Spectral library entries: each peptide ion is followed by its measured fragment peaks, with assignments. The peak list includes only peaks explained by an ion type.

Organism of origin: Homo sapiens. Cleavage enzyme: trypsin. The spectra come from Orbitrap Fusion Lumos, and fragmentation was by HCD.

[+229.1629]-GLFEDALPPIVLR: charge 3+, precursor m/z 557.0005
120.080 / 17% = immonium F
175.119 / 16% = y1
183.148 / 10% = internal-LP-CO
195.113 / 4% = internal-PP
211.144 / 8% = internal-LP
230.170 / 37% = tag ion
287.191 / 4% = b1
288.201 / 4% = y2
299.208 / 19% = y5²⁺
308.197 / 4% = internal-LPP
310.212 / 4% = internal-PIV
347.734 / 36% = y6²⁺
387.268 / 14% = y3
400.276 / 20% = b2
407.265 / 7% = internal-PPIV
500.356 / 8% = y4
529.337 / 6% = b3-H2O
547.344 / 22% = b3
597.409 / 48% = y5
676.388 / 11% = b4
694.460 / 98% = y6
791.413 / 100% = b5
834.454 / 8% = a6
862.450 / 63% = b6
975.530 / 8% = b7
976.534 / 10% = b7 iso1
How sure: secure, 99%

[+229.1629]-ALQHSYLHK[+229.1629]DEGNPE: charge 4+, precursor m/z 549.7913
110.071 / 44% = immonium H
227.103 / 13% = y2-H2O
230.171 / 36% = tag ion
245.114 / 100% = y2
301.208 / 10% = b1
340.209 / 26% = b4²⁺
374.720 / 36% = b5-H2O²⁺
383.725 / 49% = b5²⁺
414.292 / 21% = b2
456.249 / 30% = b6-H2O²⁺
465.256 / 19% = b6²⁺
512.974 / 14% = b9³⁺
514.356 / 7% = a3
521.798 / 17% = b7²⁺
542.351 / 59% = b3
590.329 / 6% = b8²⁺
594.328 / 15% = b11³⁺
610.350 / 9% = internal-HK[+229.1629]D
613.338 / 21% = b12³⁺
651.351 / 66% = b13³⁺
679.409 / 12% = b4
766.439 / 8% = b5
929.503 / 9% = b6
1042.584 / 12% = b7
How sure: secure, 99%

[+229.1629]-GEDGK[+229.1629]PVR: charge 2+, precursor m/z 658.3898
175.118 / 24% = y1
230.170 / 28% = tag ion
287.193 / 4% = b1
354.214 / 3% = y3-NH3
371.240 / 10% = y3
388.240 / 4% = a2
393.264 / 37% = y5²⁺
415.286 / 4% = internal-GK[+229.1629]
416.235 / 9% = b2
450.777 / 4% = y6²⁺
473.275 / 9% = b5²⁺
531.262 / 58% = b3
571.328 / 11% = b7²⁺
611.409 / 2% = internal-GK[+229.1629]PV
649.386 / 33% = precursor-H2O²⁺
649.878 / 100% = precursor-NH3²⁺
768.494 / 9% = y5-NH3
785.520 / 72% = y5
883.527 / 3% = y6-NH3
900.545 / 11% = y6
917.546 / 4% = a5
945.539 / 11% = b5
1042.597 / 3% = b6
How sure: secure, 99%

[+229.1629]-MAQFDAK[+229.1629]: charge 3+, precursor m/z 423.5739
120.081 / 100% = immonium F
200.103 / 1% = internal-AQ
224.159 / 1% = y2²⁺
230.170 / 42% = tag ion
235.107 / 3% = internal-FD-CO
263.103 / 7% = internal-FD
333.216 / 15% = a1
361.211 / 47% = b1
376.276 / 64% = y1
404.253 / 17% = a2
432.248 / 86% = b2
447.313 / 78% = y2
532.311 / 23% = a3
543.279 / 5% = b3-NH3
544.329 / 11% = y3-H2O
560.306 / 69% = b3
562.340 / 40% = y3
679.376 / 3% = a4
690.348 / 5% = b4-NH3
707.372 / 3% = b4
709.408 / 8% = y4
805.371 / 3% = b5-NH3
822.400 / 5% = b5
How sure: secure, 99%

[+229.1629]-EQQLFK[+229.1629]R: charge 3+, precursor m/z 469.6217
120.081 / 32% = immonium F
158.092 / 10% = y1-NH3
175.119 / 64% = y1
230.170 / 100% = tag ion
331.218 / 13% = a1
359.213 / 33% = b1
459.276 / 6% = a2
463.617 / 7% = precursor-H2O³⁺
463.948 / 7% = precursor-NH3³⁺
487.271 / 50% = b2
515.349 / 31% = y2-NH3
516.310 / 8% = y6-NH3²⁺
524.826 / 45% = y6²⁺
587.334 / 16% = a3
615.328 / 66% = b3
662.416 / 44% = y3-NH3
711.388 / 6% = b4-NH3
728.411 / 29% = b4
775.500 / 14% = y4-NH3
875.481 / 17% = b5
How sure: secure, 99%

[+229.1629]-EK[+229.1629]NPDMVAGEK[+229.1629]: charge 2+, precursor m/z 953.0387
230.169 / 100% = tag ion
359.212 / 11% = b1
376.275 / 45% = y1
521.796 / 13% = b5²⁺
562.337 / 34% = y3
587.327 / 10% = b6²⁺
633.377 / 33% = y4
688.477 / 12% = a2
716.470 / 28% = b2
732.447 / 16% = y5
773.935 / 45% = y10²⁺
830.512 / 68% = b3
863.483 / 54% = y6
944.033 / 38% = precursor-H2O²⁺
944.523 / 28% = precursor-NH3²⁺
1042.594 / 68% = b5
1075.566 / 55% = y8
1173.629 / 21% = b6
1189.608 / 19% = y9
1272.713 / 24% = b7
1343.750 / 24% = b8
1400.768 / 14% = b9
How sure: secure, 99%